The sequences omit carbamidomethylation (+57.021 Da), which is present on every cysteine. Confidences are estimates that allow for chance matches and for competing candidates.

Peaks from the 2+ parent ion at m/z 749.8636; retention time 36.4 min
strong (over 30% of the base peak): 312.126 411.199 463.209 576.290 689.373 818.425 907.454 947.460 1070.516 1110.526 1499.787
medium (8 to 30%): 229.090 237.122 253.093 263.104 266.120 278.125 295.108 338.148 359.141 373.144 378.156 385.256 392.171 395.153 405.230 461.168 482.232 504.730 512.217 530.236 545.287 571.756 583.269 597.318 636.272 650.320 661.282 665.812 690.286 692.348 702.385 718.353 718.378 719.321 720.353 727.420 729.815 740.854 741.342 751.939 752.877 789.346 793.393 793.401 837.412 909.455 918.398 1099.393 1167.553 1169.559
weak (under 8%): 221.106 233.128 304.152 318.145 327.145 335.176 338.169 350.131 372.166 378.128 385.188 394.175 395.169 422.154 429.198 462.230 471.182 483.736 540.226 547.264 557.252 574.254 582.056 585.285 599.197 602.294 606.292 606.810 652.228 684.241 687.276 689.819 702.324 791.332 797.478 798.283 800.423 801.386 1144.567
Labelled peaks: 385.26 = y3 +IPR | 545.29 = y4 +C | 692.35 = y5 +F | 793.40 = y6 +T | 907.45 = y7 +N | 1070.52 = y8 +Y | 1169.56 = y9 +V | 585.29 = y9(2+) | 229.09 = b2 +NN | 576.29 = y9-18(2+) | 312.13 = b3-18 | 411.20 = b4-18 | 574.25 = b5-18 | 789.35 = b7-18 | 740.85 = prec-18(2+) | 741.34 = prec-17(2+)
ID: NNTVYNTFCIPR
Estimated confidence: 0.99
Chemical formula: C65H99N19O20S
Calculated monoisotopic mass: 1497.7034 Da
Matched intensity: 32%
Backbone bonds with an ion: 8 of 11
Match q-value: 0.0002
Measured neutral mass: 1497.713 Da

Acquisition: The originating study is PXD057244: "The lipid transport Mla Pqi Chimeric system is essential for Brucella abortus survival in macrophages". The origin of the sample is Brucella abortus. Sample conditions: material: cell lysate; extract: Strep-tag affinity pull-down of MpcA (MagStrep XT beads). Proteolytic enzyme: trypsin. These spectra were measured on timsTOF Pro.